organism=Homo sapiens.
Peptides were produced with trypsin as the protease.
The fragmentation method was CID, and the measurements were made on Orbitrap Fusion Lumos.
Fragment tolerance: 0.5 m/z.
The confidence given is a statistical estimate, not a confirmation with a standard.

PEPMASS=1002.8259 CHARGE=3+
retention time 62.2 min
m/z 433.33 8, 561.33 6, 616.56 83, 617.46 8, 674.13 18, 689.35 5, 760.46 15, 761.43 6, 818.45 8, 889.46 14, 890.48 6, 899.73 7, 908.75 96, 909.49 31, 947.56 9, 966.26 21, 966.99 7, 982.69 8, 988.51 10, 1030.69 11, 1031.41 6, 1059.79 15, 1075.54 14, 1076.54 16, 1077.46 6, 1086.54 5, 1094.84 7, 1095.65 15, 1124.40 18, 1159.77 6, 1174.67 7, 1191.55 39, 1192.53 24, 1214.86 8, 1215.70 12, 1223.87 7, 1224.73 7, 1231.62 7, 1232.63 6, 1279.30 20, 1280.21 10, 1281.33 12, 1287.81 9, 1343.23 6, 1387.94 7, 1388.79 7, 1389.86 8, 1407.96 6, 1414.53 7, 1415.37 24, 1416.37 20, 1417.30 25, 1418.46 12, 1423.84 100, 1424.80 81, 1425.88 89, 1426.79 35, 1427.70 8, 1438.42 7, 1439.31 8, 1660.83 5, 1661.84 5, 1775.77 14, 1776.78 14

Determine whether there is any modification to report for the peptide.
Yes, the peptide bears a TMTpro tag on the N-terminus.

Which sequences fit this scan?
[TMTpro]-QQQEEEDLNLEDRGEETVLGGGTR
Probability: 99%

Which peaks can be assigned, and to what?
- 908.75: y17²⁺
- 616.56: y12²⁺
- 1191.55: b7
- 1192.53: b7 M+1
- 966.26: y18²⁺
- 1124.40: b16²⁺
- 674.13: y13²⁺
- 1076.54: b6
- 760.46: y8
- 1059.79: b15²⁺
- 1776.78: b12 M+1
- 889.46: y9
- 1075.54: y11
- 1775.77: b12
- 1030.69: y19²⁺
- 947.56: b5
- 1287.81: y23²⁺
- 433.33: b1
- 818.45: b4
- 1231.62: y12
- 1159.77: y21²⁺
- 890.48: y9 M+1
- 561.33: b2
- 761.43: y8 M+1
- 1232.63: y12 M+1
- 1077.46: b6 M+1
- 1661.84: b11 M+1
- 689.35: b3
- 1660.83: b11

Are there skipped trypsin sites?
1, after R13.

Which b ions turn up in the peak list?
b1, b2, b3, b4, b5, b6, b7, b11, b12, b15 and b16.

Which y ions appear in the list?
y8, y9, y11, y12, y13, y17, y18, y19, y21 and y23.

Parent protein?
G patch domain-containing protein 4 (GPATCH4, Q5T3I0), residues 340 to 363.